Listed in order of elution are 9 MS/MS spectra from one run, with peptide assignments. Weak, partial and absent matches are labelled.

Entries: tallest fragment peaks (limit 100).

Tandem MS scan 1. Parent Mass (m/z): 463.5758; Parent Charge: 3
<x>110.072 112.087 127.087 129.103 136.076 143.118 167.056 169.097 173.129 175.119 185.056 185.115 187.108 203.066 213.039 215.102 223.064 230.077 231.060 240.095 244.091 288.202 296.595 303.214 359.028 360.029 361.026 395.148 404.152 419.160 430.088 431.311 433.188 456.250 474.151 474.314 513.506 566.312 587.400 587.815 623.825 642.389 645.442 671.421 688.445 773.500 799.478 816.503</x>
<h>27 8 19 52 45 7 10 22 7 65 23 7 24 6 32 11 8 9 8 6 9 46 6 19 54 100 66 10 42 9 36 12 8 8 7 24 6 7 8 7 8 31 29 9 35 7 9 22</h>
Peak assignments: y(1) (175.119) | y(2) (303.214) | y(3) (474.314) | y(4) (587.400) | y(5) (688.445) | y(6) (816.503) | y(9)^2+ (587.815) | b(2) (215.102) | y(5)-NH3 (671.421) | y(6)-NH3 (799.478) | a(2) (187.108) | R-NH3 immonium (112.087)
Hits:
1. VDDNEQTIK[Carbamyl]KR (90%)

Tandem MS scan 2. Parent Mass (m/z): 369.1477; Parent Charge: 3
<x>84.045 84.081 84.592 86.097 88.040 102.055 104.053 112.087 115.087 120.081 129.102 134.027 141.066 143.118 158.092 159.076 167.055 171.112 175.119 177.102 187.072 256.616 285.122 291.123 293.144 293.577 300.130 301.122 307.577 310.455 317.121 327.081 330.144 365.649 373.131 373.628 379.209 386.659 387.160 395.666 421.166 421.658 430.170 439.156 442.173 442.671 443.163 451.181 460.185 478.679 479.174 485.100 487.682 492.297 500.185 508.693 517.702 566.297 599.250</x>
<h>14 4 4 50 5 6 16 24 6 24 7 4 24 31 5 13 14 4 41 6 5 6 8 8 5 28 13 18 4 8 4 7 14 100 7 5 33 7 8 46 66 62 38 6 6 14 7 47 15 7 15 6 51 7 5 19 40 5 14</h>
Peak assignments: y(1) (175.119) | y(3) (379.209) | y(4) (492.297) | y(5)^2+ (330.144) | y(6)^2+ (395.666) | y(7)^2+ (460.185) | y(8)^2+ (517.702) | b(2) (187.072) | y(1)-NH3 (158.092) | y(6)-H2O^2+ (386.659) | y(7)-H2O^2+ (451.181) | y(8)-H2O^2+ (508.693) | a(2) (159.076) | E-H2O immonium (84.045) | L/I immonium (86.097) | D immonium (88.040) | E immonium (102.055) | M immonium (104.053) | R-NH3 immonium (112.087) | F immonium (120.081)
Hits:
1. ADEMELGFR + a calcium ion in place of two protons (+37.947 Da) (site open) (90%)

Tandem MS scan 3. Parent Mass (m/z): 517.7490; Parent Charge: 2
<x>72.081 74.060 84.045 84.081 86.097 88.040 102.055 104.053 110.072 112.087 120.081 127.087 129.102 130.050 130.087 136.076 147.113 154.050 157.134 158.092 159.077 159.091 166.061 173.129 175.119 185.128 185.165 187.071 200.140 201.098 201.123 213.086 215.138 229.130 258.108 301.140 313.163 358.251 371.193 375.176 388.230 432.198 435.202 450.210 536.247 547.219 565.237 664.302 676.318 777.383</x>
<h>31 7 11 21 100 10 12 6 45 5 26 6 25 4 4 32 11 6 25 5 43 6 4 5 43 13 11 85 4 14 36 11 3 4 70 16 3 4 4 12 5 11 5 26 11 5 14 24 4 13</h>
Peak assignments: y(1) (175.119) | y(3) (450.210) | y(4) (565.237) | y(5) (664.302) | y(6) (777.383) | b(2) (187.071) | b(3) (258.108) | b(4) (371.193) | y(1)-NH3 (158.092) | y(2)-H2O (375.176) | y(3)-H2O (432.198) | a(1) (88.040) | a(2) (159.077) | internal AL-CO (157.134) | internal AL (185.128) | V immonium (72.081) | L/I immonium (86.097) | R-NH3 immonium (112.087) | W immonium (159.091)
Hits:
1. DAALVDGW[Dioxidation]R (90%)

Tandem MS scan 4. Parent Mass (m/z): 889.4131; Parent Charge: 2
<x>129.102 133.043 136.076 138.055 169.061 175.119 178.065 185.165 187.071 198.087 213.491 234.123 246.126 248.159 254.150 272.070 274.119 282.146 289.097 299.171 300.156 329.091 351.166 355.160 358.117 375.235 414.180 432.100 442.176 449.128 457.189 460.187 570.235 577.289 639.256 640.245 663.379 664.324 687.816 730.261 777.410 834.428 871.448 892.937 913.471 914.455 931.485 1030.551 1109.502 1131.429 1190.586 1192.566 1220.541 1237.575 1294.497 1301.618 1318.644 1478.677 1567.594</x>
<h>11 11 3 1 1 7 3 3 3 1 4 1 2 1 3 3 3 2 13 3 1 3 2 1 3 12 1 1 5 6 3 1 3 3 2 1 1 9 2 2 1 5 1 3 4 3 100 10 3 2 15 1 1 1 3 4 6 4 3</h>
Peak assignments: y(1) (175.119) | y(3) (375.235) | y(5) (577.289) | y(6) (664.324) | y(7) (777.410) | y(8) (834.428) | y(9) (931.485) | y(10) (1030.551) | y(11) (1190.586) | y(12) (1318.644) | y(13) (1478.677) | b(2) (187.071) | b(3) (300.156) | b(4) (460.187) | y(9)-H2O (913.471) | y(9)-NH3 (914.455) | y(12)-NH3 (1301.618) | b(2)-H2O (169.061) | b(3)-H2O (282.146) | b(4)-H2O (442.176) | b(5)-H2O (570.235) | b(6)-H2O (730.261) | internal VPG (254.150) | internal C[Carbamidomethyl]Q (289.097) | internal C[Carbamidomethyl]VPG (414.180) | internal C[Carbamidomethyl]QC[Carbamidomethyl] (449.128) | C(cam) immonium (133.043)
Hits:
1. EGIC[Carbamidomethyl]QC[Carbamidomethyl]VPGLSSDSLR (75%)

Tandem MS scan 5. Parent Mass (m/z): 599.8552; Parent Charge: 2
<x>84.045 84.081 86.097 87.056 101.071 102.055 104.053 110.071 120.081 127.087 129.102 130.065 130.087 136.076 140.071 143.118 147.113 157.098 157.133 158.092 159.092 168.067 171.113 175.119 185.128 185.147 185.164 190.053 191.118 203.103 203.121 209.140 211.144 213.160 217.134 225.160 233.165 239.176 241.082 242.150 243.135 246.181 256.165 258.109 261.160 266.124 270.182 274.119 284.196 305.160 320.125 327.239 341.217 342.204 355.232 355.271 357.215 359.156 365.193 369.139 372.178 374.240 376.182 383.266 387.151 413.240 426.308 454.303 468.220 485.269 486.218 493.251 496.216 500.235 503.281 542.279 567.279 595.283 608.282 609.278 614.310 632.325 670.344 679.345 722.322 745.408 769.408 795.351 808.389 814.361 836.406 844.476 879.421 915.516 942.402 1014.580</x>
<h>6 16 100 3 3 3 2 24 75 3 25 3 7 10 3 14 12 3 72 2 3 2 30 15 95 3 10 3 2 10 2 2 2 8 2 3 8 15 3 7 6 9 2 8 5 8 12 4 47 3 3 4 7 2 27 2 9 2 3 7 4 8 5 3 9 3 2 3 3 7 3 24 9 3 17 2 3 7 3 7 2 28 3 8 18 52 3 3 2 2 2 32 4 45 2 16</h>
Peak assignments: y(1) (147.113) | y(2) (246.181) | y(3) (374.240) | y(4) (503.281) | y(5) (632.325) | y(6) (745.408) | y(7) (844.476) | y(8) (915.516) | y(9) (1014.580) | b(2) (185.128) | b(3) (284.196) | b(4) (355.232) | b(5) (454.303) | y(1)-H2O (129.102) | y(1)-NH3 (130.087) | y(3)-NH3 (357.215) | y(4)-H2O (485.269) | y(5)-H2O (614.310) | a(2) (157.133) | a(4) (327.239) | a(5) (426.308) | internal VA-CO (143.118) | internal VA (171.113) | internal LV-CO (185.164) | internal LV (213.160) | internal IE (243.135) | internal EQ (258.109) | internal VAV (270.182) | internal VIE (342.204) | internal EEQ-H2O (369.139) | internal IEE (372.178) | internal LVAV (383.266) | internal EEQ (387.151) | internal AVIE (413.240) | internal EEQV (486.218) | internal IEEQ (500.235) | E-H2O immonium (84.045) | K-NH3 immonium (84.081) | L/I immonium (86.097) | Q immonium (101.071) | E immonium (102.055)
Hits:
1. ALVAVIEEQVK (75%)

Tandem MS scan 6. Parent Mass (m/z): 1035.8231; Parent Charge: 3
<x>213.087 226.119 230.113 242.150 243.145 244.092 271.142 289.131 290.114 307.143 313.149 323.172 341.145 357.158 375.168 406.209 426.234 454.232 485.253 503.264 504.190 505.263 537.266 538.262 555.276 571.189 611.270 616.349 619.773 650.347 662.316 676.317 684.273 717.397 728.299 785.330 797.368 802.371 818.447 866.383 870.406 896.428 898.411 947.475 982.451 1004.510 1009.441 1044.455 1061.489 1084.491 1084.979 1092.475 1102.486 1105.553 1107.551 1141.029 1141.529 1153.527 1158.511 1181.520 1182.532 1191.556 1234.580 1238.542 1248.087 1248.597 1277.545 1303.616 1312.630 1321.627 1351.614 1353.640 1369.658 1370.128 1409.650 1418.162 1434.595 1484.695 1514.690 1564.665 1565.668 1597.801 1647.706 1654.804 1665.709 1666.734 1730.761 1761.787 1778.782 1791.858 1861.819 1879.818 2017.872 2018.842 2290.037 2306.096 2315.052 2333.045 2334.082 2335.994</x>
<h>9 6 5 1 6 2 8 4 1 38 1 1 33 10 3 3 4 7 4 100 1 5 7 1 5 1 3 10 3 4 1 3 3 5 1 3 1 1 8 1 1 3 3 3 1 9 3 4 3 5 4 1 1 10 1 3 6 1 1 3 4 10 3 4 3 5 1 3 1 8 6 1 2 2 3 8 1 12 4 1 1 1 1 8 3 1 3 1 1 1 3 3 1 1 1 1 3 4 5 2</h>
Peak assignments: none
Hits: unknown

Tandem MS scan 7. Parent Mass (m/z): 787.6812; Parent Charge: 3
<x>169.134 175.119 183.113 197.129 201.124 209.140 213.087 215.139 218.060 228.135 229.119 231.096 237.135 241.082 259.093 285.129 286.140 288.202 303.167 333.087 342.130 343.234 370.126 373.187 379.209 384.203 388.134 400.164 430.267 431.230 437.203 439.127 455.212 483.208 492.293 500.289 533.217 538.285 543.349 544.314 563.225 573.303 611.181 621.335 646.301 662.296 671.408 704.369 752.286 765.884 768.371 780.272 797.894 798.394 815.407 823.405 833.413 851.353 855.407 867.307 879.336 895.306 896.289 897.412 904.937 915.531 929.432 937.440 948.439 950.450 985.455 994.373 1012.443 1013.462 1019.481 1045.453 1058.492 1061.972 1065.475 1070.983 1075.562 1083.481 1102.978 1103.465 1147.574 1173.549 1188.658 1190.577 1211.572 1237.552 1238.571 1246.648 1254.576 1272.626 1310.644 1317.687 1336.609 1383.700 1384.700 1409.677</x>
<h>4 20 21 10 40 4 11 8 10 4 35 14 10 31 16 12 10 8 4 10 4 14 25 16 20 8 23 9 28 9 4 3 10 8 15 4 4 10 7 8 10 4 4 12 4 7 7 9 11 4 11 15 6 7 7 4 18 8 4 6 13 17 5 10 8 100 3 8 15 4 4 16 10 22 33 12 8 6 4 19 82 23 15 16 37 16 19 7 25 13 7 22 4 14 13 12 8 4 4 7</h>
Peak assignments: none
Hits: no peptide assigned

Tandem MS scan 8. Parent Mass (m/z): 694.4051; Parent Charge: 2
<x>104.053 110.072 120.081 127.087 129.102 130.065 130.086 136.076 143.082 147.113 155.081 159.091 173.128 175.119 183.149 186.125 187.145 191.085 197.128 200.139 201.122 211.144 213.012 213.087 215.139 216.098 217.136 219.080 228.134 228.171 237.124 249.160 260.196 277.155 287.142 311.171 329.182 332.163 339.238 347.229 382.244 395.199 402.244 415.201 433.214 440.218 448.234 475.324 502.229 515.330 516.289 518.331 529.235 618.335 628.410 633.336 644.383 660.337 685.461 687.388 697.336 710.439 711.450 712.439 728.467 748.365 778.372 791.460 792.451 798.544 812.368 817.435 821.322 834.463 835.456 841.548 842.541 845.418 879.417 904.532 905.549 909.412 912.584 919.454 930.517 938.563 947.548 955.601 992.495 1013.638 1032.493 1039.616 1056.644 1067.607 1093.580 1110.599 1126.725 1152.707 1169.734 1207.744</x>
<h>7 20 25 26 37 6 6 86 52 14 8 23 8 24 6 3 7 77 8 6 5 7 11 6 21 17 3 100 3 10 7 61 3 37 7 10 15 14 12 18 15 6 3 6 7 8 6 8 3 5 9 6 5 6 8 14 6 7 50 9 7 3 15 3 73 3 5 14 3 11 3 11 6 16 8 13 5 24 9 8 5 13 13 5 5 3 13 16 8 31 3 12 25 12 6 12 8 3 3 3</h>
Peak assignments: y(1) (147.113) | y(2) (260.196) | y(3) (347.229) | y(4) (518.331) | y(6) (728.467) | y(7) (841.548) | y(8) (955.601) | y(9) (1056.644) | y(10) (1169.734) | b(2) (219.080) | b(3) (332.163) | b(4) (433.214) | b(6) (660.337) | y(1)-H2O (129.102) | y(1)-NH3 (130.086) | y(6)-NH3 (711.450) | y(8)-NH3 (938.563) | y(9)-NH3 (1039.616) | y(10)-NH3 (1152.707) | b(4)-H2O (415.201) | b(5)-H2O (529.235) | b(10)-H2O (1110.599) | a(2) (191.085) | internal ITN-H2O (311.171) | internal ITN (329.182) | internal PLK[Carbamyl] (382.244) | M immonium (104.053)
Hits:
1. SMITNLPLK[Carbamyl]SLK (90%)

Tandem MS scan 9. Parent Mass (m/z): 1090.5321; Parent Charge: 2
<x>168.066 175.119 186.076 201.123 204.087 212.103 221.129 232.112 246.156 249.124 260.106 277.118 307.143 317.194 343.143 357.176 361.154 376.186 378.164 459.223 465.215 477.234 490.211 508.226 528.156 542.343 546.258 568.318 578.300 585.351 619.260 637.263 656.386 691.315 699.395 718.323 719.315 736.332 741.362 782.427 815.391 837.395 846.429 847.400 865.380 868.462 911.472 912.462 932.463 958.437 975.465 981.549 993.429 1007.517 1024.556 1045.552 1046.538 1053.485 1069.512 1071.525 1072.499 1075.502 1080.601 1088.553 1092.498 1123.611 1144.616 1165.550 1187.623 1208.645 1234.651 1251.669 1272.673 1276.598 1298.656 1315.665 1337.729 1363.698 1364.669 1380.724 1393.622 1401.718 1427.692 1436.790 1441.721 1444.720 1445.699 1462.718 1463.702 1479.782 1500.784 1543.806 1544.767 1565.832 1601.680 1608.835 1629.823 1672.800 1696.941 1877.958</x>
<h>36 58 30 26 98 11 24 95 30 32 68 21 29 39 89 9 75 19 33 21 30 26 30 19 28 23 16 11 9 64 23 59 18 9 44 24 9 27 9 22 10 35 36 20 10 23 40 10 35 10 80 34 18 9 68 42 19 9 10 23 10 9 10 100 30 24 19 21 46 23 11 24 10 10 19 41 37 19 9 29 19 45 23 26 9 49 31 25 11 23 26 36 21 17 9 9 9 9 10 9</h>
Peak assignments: y(1) (175.119) | y(2) (246.156) | y(3) (317.194) | y(5) (585.351) | y(6) (699.395) | y(7) (846.429) | y(8) (975.465) | y(9) (1088.553) | y(10) (1187.623) | y(11) (1315.665) | y(12) (1444.720) | y(13) (1543.806) | y(14) (1672.800) | b(2) (260.106) | b(3) (361.154) | b(4) (508.226) | b(5) (637.263) | b(6) (736.332) | b(7) (865.380) | b(8) (993.429) | b(9) (1092.498) | y(5)-NH3 (568.318) | y(7)-CH4SO (782.427) | y(8)-CH4SO (911.472) | y(8)-NH3 (958.437) | y(9)-CH4SO (1024.556) | y(9)-NH3 (1071.525) | y(11)-NH3 (1298.656) | y(12)-CH4SO (1380.724) | y(12)-NH3 (1427.692) | y(13)-CH4SO (1479.782) | y(14)-CH4SO (1608.835) | b(3)-H2O (343.143) | b(4)-H2O (490.211) | b(5)-H2O (619.260) | b(6)-H2O (718.323) | a(2) (232.112) | internal VT (201.123) | internal NP (212.103) | internal TF-CO (221.129) | internal TF (249.124) | internal FE (277.118) | internal VEQ (357.176) | internal FEV (376.186) | internal TFE (378.164) | internal VTFE (477.234)
Hits:
1. C[Carbamidomethyl]VTFEVEQVIEM[Oxidation]NPK[Carbamyl]AAR (90%)

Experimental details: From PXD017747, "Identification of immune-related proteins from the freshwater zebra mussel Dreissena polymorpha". The sample originates from Dreissena polymorpha. The protein sample was treated with trypsin for digestion. Note that the instrument was Q Exactive HF.